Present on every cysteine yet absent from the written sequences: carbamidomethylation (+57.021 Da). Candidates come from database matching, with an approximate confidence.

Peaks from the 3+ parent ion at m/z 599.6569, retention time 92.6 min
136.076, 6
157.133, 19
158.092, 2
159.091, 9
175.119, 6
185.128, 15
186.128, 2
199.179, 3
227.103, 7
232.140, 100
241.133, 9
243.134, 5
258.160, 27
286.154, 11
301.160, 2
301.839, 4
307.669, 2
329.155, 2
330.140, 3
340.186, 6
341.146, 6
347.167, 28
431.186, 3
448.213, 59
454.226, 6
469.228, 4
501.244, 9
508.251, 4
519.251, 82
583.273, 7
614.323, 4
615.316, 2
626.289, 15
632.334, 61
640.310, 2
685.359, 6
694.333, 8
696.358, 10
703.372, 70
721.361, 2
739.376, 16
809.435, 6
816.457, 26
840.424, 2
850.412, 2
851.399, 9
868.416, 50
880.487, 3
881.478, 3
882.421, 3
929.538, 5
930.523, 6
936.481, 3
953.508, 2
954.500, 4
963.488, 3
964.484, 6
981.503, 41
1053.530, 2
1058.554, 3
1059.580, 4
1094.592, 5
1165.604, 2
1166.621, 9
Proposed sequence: WVGGPEIELIAIATN(+0.98)GR [0.99]
PTMs: deamidation on N15 | Chemical formula: C81H129N21O25 | Monoisotopic mass: 1795.9468 Da | Matched intensity: 85% | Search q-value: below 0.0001 | Organism: Sordaria macrospora | Measured neutral mass: 1795.949 Da | Order not fixed by the main ion series: W1-V2, G3-E6
Annotated peaks:
232.140  y2
519.251  y5
703.372  y7
632.334  y6
448.213  y4
868.416  b8
981.503  b9
347.167  y3
258.160  a2
816.457  y8
157.133  IA-CO internal
739.376  b7
626.289  b6
185.128  IA internal
286.154  b2
159.091  immonium W
501.244  y5-H2O
227.103  PE internal
340.186  PEI internal
175.119  y1
341.146  GGPE internal
685.359  y7-H2O
1094.592  b10
243.134  EI internal
929.538  y9
469.228  PEIE internal
614.323  y6-H2O
431.186  y4-NH3
330.140  y3-NH3
963.488  b9-H2O
850.412  b8-H2O
329.155  y3-H2O
953.508  a9
721.361  b7-H2O
158.092  y1-NH3
307.669  y6-H2O^2+
840.424  a8

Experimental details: The biological source of the sample is Sordaria macrospora. Conditions of this sample: strain: R19027 (wild type); genotype: wild type; genome: PRJNA391581; material: mycelium; time: 7 days; medium: BMM liquid medium; method: trypsin digestion, pH 8. enzyme=trypsin.